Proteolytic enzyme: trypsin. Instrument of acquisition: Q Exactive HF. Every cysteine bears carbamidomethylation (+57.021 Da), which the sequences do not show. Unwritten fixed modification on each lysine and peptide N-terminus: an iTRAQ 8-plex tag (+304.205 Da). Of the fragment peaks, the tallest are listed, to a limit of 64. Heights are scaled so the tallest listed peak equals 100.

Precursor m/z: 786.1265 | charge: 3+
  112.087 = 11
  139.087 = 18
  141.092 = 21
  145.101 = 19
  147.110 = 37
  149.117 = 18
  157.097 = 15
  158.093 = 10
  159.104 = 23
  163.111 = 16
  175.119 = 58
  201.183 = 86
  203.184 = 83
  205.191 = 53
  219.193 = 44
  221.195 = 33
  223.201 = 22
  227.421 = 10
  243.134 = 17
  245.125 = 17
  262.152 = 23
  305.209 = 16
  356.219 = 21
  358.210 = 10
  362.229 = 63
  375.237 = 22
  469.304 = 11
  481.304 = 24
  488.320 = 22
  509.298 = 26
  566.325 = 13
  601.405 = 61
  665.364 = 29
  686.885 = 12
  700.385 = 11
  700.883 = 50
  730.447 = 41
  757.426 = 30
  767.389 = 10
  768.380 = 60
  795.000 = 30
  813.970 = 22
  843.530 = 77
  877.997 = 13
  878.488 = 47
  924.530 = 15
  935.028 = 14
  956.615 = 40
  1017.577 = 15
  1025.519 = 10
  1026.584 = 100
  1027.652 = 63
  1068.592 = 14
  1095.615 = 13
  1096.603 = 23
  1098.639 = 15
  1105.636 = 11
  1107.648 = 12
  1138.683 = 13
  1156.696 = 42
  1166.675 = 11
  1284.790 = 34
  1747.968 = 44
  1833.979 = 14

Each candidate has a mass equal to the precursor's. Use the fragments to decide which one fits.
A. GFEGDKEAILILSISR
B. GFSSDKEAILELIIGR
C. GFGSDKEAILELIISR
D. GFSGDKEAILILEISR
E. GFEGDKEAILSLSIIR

Chosen: C (GFGSDKEAILELIISR). Matched b and y ions stand at 6 for A, 4 for B, 22 for C, 17 for D and 8 for E.

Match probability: 99%
Identified fragments:
m/z 843.530: y7
m/z 1027.652: y9
m/z 362.229: b1
m/z 601.405: y5
m/z 768.380: b5
m/z 175.119: y1
m/z 700.883: b8^2
m/z 878.488: b11^2
m/z 1156.696: y10
m/z 730.447: y6
m/z 956.615: y8
m/z 757.426: b9^2
m/z 795.000: y11^2
m/z 665.364: b7^2
m/z 509.298: b2
m/z 481.304: a2
m/z 262.152: y2
m/z 488.320: y4
m/z 375.237: y3
m/z 813.970: b10^2
m/z 356.219: int(ILE)
m/z 245.125: y2-NH3
m/z 243.134: int(LE)
m/z 924.530: y14^2
m/z 935.028: b12^2
m/z 566.325: b3
m/z 1138.683: y10-H2O
m/z 112.087: immonium R-NH3
m/z 469.304: int(ILEL)
m/z 358.210: y3-NH3
m/z 158.093: y1-NH3